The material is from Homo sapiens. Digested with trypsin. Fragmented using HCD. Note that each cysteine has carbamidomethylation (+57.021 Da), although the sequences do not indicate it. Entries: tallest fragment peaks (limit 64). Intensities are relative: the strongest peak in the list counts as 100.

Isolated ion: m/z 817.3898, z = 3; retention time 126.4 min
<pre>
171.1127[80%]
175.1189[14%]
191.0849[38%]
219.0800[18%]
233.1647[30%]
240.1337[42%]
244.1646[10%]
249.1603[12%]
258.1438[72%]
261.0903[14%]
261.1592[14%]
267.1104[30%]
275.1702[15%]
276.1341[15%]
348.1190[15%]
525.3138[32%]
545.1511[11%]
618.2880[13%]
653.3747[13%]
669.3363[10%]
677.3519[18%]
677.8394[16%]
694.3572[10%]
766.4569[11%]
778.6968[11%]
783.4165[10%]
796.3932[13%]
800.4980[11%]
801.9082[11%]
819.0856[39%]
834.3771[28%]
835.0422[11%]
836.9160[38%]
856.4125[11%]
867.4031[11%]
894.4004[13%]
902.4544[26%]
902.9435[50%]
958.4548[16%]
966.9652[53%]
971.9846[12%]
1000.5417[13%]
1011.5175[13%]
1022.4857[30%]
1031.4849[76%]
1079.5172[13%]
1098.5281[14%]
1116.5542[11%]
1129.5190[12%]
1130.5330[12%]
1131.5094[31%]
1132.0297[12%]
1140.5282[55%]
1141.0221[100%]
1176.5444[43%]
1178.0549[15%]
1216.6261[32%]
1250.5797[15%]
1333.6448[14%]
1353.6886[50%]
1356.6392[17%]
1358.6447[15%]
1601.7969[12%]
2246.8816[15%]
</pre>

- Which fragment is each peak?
  275.17  y2
525.31  y4
653.37  y5
766.46  y6
1000.54  y8
1216.63  y10
1353.69  y11
677.35  y11 2+
1601.80  y13
836.92  y14 2+
902.45  y15 2+
966.97  y16 2+
1031.48  y17 2+
1140.53  y19 2+
171.11  b2
258.14  b3
958.45  y16-NH3 2+
1022.49  y17-H2O 2+
1131.51  y19-H2O 2+
240.13  b3-H2O
191.08  internal SM-CO
219.08  internal SM
261.09  internal ME
348.12  internal SME
1141.02  y19 2+ 13C

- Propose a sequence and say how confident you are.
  {"VASMEEMATFHTDAYLQHLQK": "very high"}

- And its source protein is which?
  Histone deacetylase 8 (HDAC8, Q9BY41), residues 61 to 81.

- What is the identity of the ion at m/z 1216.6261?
  m/z 1216.6261, ion y10, the last 10 residues (TDAYLQHLQK), charge 1+.

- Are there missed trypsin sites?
  None were missed.